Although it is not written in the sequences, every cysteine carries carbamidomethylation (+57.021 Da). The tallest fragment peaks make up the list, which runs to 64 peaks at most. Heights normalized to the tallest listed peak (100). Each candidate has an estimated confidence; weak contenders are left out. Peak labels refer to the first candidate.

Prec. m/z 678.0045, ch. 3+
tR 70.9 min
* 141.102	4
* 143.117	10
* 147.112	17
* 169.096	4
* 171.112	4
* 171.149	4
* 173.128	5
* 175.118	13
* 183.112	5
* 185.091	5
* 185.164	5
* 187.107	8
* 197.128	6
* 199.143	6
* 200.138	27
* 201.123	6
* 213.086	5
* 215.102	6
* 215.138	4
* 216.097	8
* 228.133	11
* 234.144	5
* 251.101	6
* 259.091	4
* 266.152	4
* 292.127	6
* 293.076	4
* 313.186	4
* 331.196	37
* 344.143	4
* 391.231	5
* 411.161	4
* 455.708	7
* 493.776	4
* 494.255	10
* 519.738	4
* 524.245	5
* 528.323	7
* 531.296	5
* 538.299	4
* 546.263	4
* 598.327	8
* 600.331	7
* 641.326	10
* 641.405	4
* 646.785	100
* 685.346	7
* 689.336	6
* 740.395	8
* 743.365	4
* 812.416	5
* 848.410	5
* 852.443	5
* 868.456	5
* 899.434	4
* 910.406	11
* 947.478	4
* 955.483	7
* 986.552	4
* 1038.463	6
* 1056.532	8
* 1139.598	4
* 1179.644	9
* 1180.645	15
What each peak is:
- y1 +K, 147.11
- y2 +S, 234.14
- y3 +P, 331.20
- y4 +Y, 494.26
- y5 +F, 641.33
- y6 +V, 740.40
- y7 +Q, 868.46
- y8 +S, 955.48
- y9 +T, 1056.53
- b2 +GI, 171.11
- b6, 685.35
- b7 +Y, 848.41
- y3-H2O, 313.19
- b3-H2O++, 141.10
- b5-H2O, 538.30
- a2, 143.12
Rank 1: GIKQEEYQTSQVFYPSK - 99%
Modified residues: none
Chemical formula: C92H138N22O30
Monoisotopic mass: 2030.9949 Da
Protein's organism: Sparus aurata

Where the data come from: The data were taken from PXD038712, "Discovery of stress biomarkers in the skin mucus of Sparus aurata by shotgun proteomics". Sample origin: Sparus aurata. The sample: material: skin mucus; treatment: hypoxia. The sample was digested using trypsin. The peptides were measured on Q Exactive.